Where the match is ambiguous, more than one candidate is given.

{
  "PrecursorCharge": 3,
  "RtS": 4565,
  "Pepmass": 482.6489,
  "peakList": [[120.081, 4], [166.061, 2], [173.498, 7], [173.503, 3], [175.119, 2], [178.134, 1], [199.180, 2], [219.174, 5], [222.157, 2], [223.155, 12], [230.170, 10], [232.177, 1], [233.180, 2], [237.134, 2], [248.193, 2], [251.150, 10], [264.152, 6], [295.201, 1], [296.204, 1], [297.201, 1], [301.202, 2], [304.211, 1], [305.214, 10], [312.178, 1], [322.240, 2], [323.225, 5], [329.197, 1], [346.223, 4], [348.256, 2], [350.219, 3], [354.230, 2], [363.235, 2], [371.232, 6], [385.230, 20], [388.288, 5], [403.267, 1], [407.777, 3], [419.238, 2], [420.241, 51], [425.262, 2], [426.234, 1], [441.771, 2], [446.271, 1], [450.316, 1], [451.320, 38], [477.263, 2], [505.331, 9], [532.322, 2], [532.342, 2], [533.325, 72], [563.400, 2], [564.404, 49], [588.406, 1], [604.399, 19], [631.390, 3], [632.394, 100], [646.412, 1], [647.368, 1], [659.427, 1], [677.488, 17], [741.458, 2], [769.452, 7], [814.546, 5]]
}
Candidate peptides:
1. (tmtpro)-DLVHLLK(tmtpro) | low
2. (tmtpro)-DIVHILK(tmtpro) | low
Measured neutral mass: 1444.925 Da
Fragment annotation (best match):
451.320: y1
564.404: y2
677.488: y3
814.546: y4
407.777: y4²⁺
420.241: b1
533.325: b2
632.394: b3
769.452: b4
385.230: b4²⁺
441.771: b5²⁺
505.331: a2
604.399: a3
741.458: a4
223.155: int HL-CO
237.134: int VH
251.150: int HL
350.219: int LVH
305.214: cleaved tag

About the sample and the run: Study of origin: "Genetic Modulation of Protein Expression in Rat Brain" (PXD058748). The biological source of the sample is Rattus norvegicus. The sample: material: whole brain. Enzyme used for proteolysis: trypsin. Mass spectrometer Orbitrap Fusion, fragmentation HCD.